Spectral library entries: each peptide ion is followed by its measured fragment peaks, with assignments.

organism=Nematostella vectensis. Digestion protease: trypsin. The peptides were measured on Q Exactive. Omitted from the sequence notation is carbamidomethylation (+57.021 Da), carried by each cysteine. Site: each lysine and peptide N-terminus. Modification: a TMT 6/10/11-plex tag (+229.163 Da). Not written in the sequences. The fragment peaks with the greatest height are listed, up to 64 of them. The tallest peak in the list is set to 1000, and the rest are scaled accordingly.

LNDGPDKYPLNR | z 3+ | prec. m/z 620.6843
<peaks>
  mz[230.17]=1000 "cleaved tag"
  mz[1143.64]=979
  mz[1288.72]=978 "y(9)+"
  mz[175.12]=744 "y(1)+"
  mz[1702.90]=718
  mz[1019.62]=708 "y(6)+"
  mz[1176.65]=621
  mz[1198.68]=326 "b(7)+"
  mz[1361.74]=278 "b(8)+"
  mz[841.42]=265 "b(6)+"
  mz[499.30]=247 "y(4)+"
  mz[176.16]=233
  mz[851.46]=231
  mz[1131.59]=226
  mz[343.25]=211 "b(1)+"
  mz[136.08]=197 "imm. Y"
  mz[1333.75]=190 "a(8)+"
  mz[457.30]=155 "b(2)+"
  mz[272.13]=154 "y(2)-NH3+"
  mz[862.49]=154
  mz[315.26]=151 "a(1)+"
  mz[1843.01]=150
  mz[112.09]=146 "imm. R-NH3"
  mz[188.16]=126
  mz[482.27]=125 "y(4)-NH3+"
  mz[629.34]=120 "b(4)+"
  mz[158.09]=116 "y(1)-NH3+"
  mz[1517.78]=115 "y(11)+"
  mz[158.14]=115
  mz[1545.78]=97
  mz[183.15]=87 "internal PL-CO"
  mz[662.36]=83 "y(5)+"
  mz[1630.87]=80
  mz[1271.69]=74 "y(9)-NH3+"
  mz[500.34]=70
  mz[1130.59]=68
  mz[289.16]=68 "y(2)+"
  mz[110.07]=67
  mz[116.07]=63
  mz[329.24]=60
  mz[790.42]=59
  mz[211.14]=57 "internal PL"
  mz[325.19]=56 "internal PLN"
  mz[465.24]=55
  mz[521.33]=55 "internal KY"
  mz[255.11]=54
  mz[301.24]=51
  mz[861.49]=51
  mz[570.34]=50 "internal PDK"
  mz[115.09]=50
  mz[627.36]=49 "internal GPDK"
  mz[1571.88]=48 "b(10)+"
  mz[372.20]=46
  mz[330.27]=46
  mz[762.43]=44
  mz[1458.79]=42 "b(9)+"
  mz[1204.61]=42
  mz[157.07]=40
  mz[848.42]=39
  mz[157.11]=38 "y(1)-H2O+"
  mz[1113.57]=38
  mz[1403.74]=38 "y(10)+"
  mz[1018.53]=37
  mz[100.10]=37
</peaks>
Confidence in the match: confident

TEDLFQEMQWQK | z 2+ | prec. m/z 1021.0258
<peaks>
  mz[230.17]=1000 "cleaved tag"
  mz[575.29]=522 "b(3)+"
  mz[376.27]=436 "y(1)+"
  mz[140.05]=359
  mz[176.16]=236
  mz[1884.91]=234
  mz[504.33]=198 "y(2)+"
  mz[175.12]=162
  mz[690.41]=161 "y(3)+"
  mz[688.37]=144 "b(4)+"
  mz[1092.53]=142 "b(7)+"
  mz[1978.04]=133
  mz[1352.64]=132
  mz[835.44]=125 "b(5)+"
  mz[120.08]=122 "imm. F"
  mz[307.10]=116
  mz[460.26]=115 "b(2)+"
  mz[949.51]=115 "y(5)+"
  mz[331.22]=114 "b(1)+"
  mz[188.16]=113
  mz[345.20]=110
  mz[1883.91]=109
  mz[110.07]=107
  mz[136.08]=90
  mz[2024.03]=88
  mz[325.11]=82
  mz[963.49]=81 "b(6)+"
  mz[818.47]=77 "y(4)+"
  mz[1354.68]=74
  mz[168.06]=73
  mz[1467.77]=63
  mz[1866.90]=61
  mz[164.05]=61
  mz[303.22]=59 "a(1)+"
  mz[1206.61]=59 "y(7)+"
  mz[1351.64]=58 "b(9)+"
  mz[158.14]=58
  mz[1078.56]=56 "y(6)+"
  mz[1885.87]=53
  mz[1223.59]=50 "b(8)+"
  mz[807.45]=50 "a(5)+"
  mz[369.21]=48
  mz[586.34]=48
  mz[313.24]=47
  mz[1013.47]=46
  mz[1582.80]=46
  mz[101.07]=46 "imm. Q"
  mz[248.18]=45
  mz[355.20]=44
  mz[358.23]=43
  mz[1592.85]=43
  mz[783.42]=43
  mz[138.05]=42
  mz[287.19]=42
  mz[262.15]=41
  mz[150.05]=41
  mz[266.08]=39
  mz[972.55]=39
  mz[592.30]=39
  mz[273.21]=39
  mz[1584.72]=39
  mz[1453.15]=38
  mz[1147.46]=38
  mz[171.08]=38
</peaks>
Confidence in the match: confident

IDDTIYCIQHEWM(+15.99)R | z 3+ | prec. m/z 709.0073
<peaks>
  mz[136.08]=1000 "imm. Y"
  mz[674.35]=661 "b(4)+"
  mz[787.44]=647 "b(5)+"
  mz[110.07]=414 "imm. H"
  mz[133.04]=353 "imm. C(cam)"
  mz[573.31]=344 "b(3)+"
  mz[950.50]=314 "b(6)+"
  mz[838.39]=275 "y(6)-CH4SO+"
  mz[523.34]=218
  mz[230.17]=210 "cleaved tag"
  mz[951.48]=188 "y(7)-CH4SO+"
  mz[774.33]=168 "y(5)+"
  mz[1111.51]=162 "y(8)-CH4SO+"
  mz[444.23]=162 "y(3)-CH4SO+"
  mz[1019.52]=140
  mz[181.10]=135
  mz[656.34]=135 "b(4)-H2O+"
  mz[1110.53]=135 "b(7)+"
  mz[573.27]=132 "y(4)-CH4SO+"
  mz[759.44]=119 "a(5)+"
  mz[1274.57]=114 "y(9)-CH4SO+"
  mz[263.10]=109
  mz[101.07]=92 "imm. Q"
  mz[637.27]=89 "y(4)+"
  mz[902.39]=89 "y(6)+"
  mz[246.13]=88 "internal CI-CO"
  mz[458.28]=88 "b(2)+"
  mz[120.08]=84
  mz[324.10]=80 "internal YC"
  mz[343.25]=74 "b(1)+"
  mz[376.27]=68
  mz[2061.00]=67
  mz[1082.54]=66 "a(7)+"
  mz[630.33]=65
  mz[820.38]=64
  mz[1351.67]=62 "b(9)+"
  mz[249.10]=60
  mz[922.51]=58 "a(6)+"
  mz[743.41]=55
  mz[258.16]=53 "y(2)-CH4SO+"
  mz[508.23]=52 "y(3)+"
  mz[233.09]=49
  mz[556.26]=49
  mz[646.36]=48 "a(4)+"
  mz[769.42]=47 "b(5)-H2O+"
  mz[395.17]=46 "internal QHE"
  mz[1094.47]=45
  mz[156.08]=43
  mz[315.26]=42 "a(1)+"
  mz[410.69]=42
  mz[1223.60]=40 "b(8)+"
  mz[673.35]=36
  mz[1132.60]=36
  mz[112.09]=35 "imm. R-NH3"
  mz[884.38]=35 "y(6)-H2O+"
  mz[1488.72]=34 "b(10)+"
  mz[116.02]=33
  mz[274.12]=33 "internal CI"
  mz[102.06]=33 "imm. E"
  mz[693.31]=33
  mz[795.39]=32
  mz[1244.56]=31
  mz[220.12]=30
  mz[668.28]=30
</peaks>
Confidence in the match: confident

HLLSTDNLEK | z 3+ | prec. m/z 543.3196
<peaks>
  mz[505.32]=1000 "y(2)+"
  mz[480.31]=893 "b(2)+"
  mz[376.27]=817 "y(1)+"
  mz[367.23]=757 "b(1)+"
  mz[593.39]=562 "b(3)+"
  mz[230.17]=509 "cleaved tag"
  mz[139.11]=458
  mz[896.50]=341 "b(6)+"
  mz[662.42]=274 "b(4)-H2O+"
  mz[680.43]=242 "b(4)+"
  mz[487.31]=222 "y(2)-H2O+"
  mz[565.40]=217 "a(3)+"
  mz[618.40]=190 "y(3)+"
  mz[1010.54]=160 "b(7)+"
  mz[422.24]=151
  mz[176.16]=113
  mz[171.08]=100 "internal ST-H2O"
  mz[452.32]=96 "a(2)+"
  mz[732.44]=91 "y(4)+"
  mz[227.10]=90
  mz[165.09]=85
  mz[110.07]=82 "imm. H"
  mz[763.46]=81 "b(5)-H2O+"
  mz[878.49]=79 "b(6)-H2O+"
  mz[200.14]=79
  mz[286.10]=78 "internal STD-H2O"
  mz[189.09]=78 "internal ST"
  mz[687.42]=77
  mz[258.16]=75
  mz[230.08]=75 "internal DN"
  mz[339.23]=68 "a(1)+"
  mz[286.14]=65
  mz[830.44]=63 "y(5)-NH3+"
  mz[248.18]=63
  mz[1085.64]=62
  mz[847.47]=54 "y(5)+"
  mz[217.08]=51 "internal TD"
  mz[161.09]=50 "internal ST-CO"
  mz[600.39]=46 "y(3)-H2O+"
  mz[715.41]=45 "y(4)-NH3+"
  mz[745.45]=45
  mz[331.12]=43 "internal TDN"
  mz[298.14]=43
  mz[993.52]=42 "b(7)-NH3+"
  mz[143.08]=39
  mz[183.11]=38
  mz[1085.71]=38
  mz[102.05]=36 "imm. E"
  mz[175.12]=36
  mz[781.47]=35 "b(5)+"
  mz[515.30]=34
  mz[268.09]=33
  mz[628.38]=33
  mz[304.11]=30 "internal STD"
  mz[424.24]=30 "y(5)++"
  mz[215.14]=29
  mz[1018.52]=29 "y(7)-NH3+"
  mz[965.52]=28
  mz[698.39]=28
  mz[155.12]=27
  mz[136.08]=26
  mz[669.41]=26
  mz[501.32]=25
  mz[860.48]=25
</peaks>
Confidence in the match: confident